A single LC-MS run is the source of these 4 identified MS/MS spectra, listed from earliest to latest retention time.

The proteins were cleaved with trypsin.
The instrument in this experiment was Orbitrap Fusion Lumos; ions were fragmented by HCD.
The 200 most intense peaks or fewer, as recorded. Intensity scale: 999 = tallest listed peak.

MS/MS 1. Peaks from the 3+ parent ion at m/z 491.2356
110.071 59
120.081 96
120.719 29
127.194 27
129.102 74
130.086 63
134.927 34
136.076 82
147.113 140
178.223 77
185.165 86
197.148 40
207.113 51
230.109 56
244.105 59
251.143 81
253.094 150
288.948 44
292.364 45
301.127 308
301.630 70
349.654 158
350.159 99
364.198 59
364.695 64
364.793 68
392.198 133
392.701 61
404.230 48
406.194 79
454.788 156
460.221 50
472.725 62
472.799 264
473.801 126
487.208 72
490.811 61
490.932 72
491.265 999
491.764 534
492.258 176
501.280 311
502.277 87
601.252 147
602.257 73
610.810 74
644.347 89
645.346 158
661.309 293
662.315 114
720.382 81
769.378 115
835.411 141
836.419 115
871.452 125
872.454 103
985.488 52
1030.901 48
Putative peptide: HDPHNPLC[Carbamidomethyl]PGATR
P(correct): 0.99
Not ruled out: n/a
Modified residues: carbamidomethylation on C8
Chemical formula: C61H94N22O19S
Mass error: +4.3 ppm
Order taken from the database: H1-D2, P3-H4, G10-R13
Matched peaks: 110.071 [imm H], 244.105 [b4++], 251.143 [y5++], 253.094 [b2], 301.127 [b5++], 301.630 [b5++ iso1], 349.654 [b6++], 350.159 [b6++ iso1], 404.230 [y4], 406.194 [b7++], 487.208 [b4], 501.280 [y5], 601.252 [b5], 602.257 [b5 iso1], 661.309 [y6], 662.315 [y6 iso1], 871.452 [y8], 872.454 [y8 iso1], 985.488 [y9]

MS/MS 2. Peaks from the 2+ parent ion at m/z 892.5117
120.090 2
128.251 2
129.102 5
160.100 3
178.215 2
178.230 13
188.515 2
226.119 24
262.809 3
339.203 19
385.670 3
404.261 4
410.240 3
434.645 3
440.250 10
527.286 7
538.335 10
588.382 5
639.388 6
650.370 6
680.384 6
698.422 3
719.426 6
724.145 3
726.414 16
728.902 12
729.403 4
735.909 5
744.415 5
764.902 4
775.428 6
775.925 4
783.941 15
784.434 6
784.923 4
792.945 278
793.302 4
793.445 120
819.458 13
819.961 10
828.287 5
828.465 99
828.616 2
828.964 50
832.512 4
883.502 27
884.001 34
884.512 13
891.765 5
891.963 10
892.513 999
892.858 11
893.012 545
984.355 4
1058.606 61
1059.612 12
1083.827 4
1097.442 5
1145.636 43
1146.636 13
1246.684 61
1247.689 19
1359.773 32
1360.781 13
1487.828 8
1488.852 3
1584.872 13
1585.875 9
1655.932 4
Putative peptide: KAPQLTSPELMALTRK
P(correct): 0.99
Not ruled out: n/a
Modified residues: none
Chemical formula: C78H138N22O23S
Mass error: +3.5 ppm
Order taken from the database: P8-E9, A12-L13, T14-R15
Matched peaks: 129.102 [y1-H2O], 226.119 [int(PQ)], 339.203 [int(PQL)], 404.261 [y3], 410.240 [int(APQL)], 440.250 [int(PQLT)], 527.286 [int(PQLTS)], 538.335 [b5], 588.382 [y5], 639.388 [b6], 680.384 [y12++], 698.422 [a7], 719.426 [y6], 726.414 [b7], 735.909 [y13-NH3++], 744.415 [y13++], 783.941 [y14-H2O++], 792.945 [y14++], 793.445 [y14++ iso1], 819.458 [b15++], 819.961 [b15++ iso1], 828.465 [y15++], 828.964 [y15++ iso1], 832.512 [y7], 883.502 [prec-H2O++], 884.001 [prec-NH3++], 892.513 [prec++], 893.012 [prec++ iso1], 1058.606 [y9], 1059.612 [y9 iso1], 1145.636 [y10], 1146.636 [y10 iso1], 1246.684 [y11], 1247.689 [y11 iso1], 1359.773 [y12], 1360.781 [y12 iso1], 1487.828 [y13], 1584.872 [y14], 1585.875 [y14 iso1], 1655.932 [y15]

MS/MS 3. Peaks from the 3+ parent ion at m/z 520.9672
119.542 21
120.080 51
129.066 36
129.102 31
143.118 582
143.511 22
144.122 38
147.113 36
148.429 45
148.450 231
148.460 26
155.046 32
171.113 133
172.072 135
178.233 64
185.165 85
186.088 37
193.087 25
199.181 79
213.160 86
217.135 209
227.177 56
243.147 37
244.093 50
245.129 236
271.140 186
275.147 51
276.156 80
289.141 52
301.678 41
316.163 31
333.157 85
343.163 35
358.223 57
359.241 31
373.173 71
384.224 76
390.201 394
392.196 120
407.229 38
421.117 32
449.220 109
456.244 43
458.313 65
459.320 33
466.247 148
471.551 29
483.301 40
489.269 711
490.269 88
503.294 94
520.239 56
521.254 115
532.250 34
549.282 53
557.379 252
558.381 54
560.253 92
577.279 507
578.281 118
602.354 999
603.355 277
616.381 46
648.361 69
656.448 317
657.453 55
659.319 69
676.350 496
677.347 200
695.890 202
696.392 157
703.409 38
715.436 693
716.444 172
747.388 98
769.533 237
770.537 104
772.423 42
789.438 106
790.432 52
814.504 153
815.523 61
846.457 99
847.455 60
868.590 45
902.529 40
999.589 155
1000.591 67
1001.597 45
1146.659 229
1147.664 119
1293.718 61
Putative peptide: GLPFFGQVLLVNEK
P(correct): 0.99
Not ruled out: n/a
Modified residues: none
Chemical formula: C75H117N17O19
Mass error: +5.5 ppm
Order taken from the database: G1-L2, G6-Q7
Matched peaks: 120.080 [imm F], 129.102 [y1-H2O], 143.118 [a2], 144.122 [a2 iso1], 147.113 [y1], 171.113 [b2], 185.165 [int(VL-CO)], 186.088 [int(GQ)], 199.181 [int(LL-CO)], 213.160 [int(VL)], 217.135 [int(PF-CO)], 227.177 [int(LL)], 244.093 [int(NE)], 245.129 [int(PF)], 276.156 [y2], 301.678 [y5++], 333.157 [int(FGQ)], 343.163 [int(VNE)], 358.223 [y6++], 373.173 [y3-NH3], 390.201 [y3], 392.196 [int(PFF)], 449.220 [int(PFFG)], 456.244 [int(LVNE)], 489.269 [y4], 490.269 [y4 iso1], 577.279 [int(PFFGQ)], 578.281 [int(PFFGQ) iso1], 602.354 [y5], 603.355 [y5 iso1], 676.350 [int(PFFGQV)], 677.347 [int(PFFGQV) iso1], 695.890 [y12++], 696.392 [y12++ iso1], 715.436 [y6], 716.444 [y6 iso1], 747.388 [b7], 814.504 [y7], 846.457 [b8], 847.455 [b8 iso1], 999.589 [y9], 1000.591 [y9 iso1], 1001.597 [y9 iso2], 1146.659 [y10], 1147.664 [y10 iso1], 1293.718 [y11]

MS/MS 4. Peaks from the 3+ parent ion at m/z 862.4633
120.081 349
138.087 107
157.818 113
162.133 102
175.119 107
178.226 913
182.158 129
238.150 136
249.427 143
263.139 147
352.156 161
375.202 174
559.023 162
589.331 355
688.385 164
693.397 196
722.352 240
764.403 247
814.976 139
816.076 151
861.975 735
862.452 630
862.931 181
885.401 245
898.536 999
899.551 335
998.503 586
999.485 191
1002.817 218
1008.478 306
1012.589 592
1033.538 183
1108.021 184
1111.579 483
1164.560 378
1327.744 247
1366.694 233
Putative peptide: ESHPATVYILFSDLNPLVTLGGNK
P(correct): 0.90
Not ruled out: n/a
Modified residues: none
Chemical formula: C118H185N29O36
Mass error: +5.6 ppm
Order taken from the database: E1-V7, S12-L14, P16-L17, T19-L20, G21-K24
Matched peaks: 120.081 [imm F], 263.139 [int(VY)], 375.202 [y4], 589.331 [y6], 688.385 [y7], 722.352 [b7], 885.401 [b8], 898.536 [y9], 998.503 [b9], 1012.589 [y10], 1111.579 [b10], 1327.744 [y13]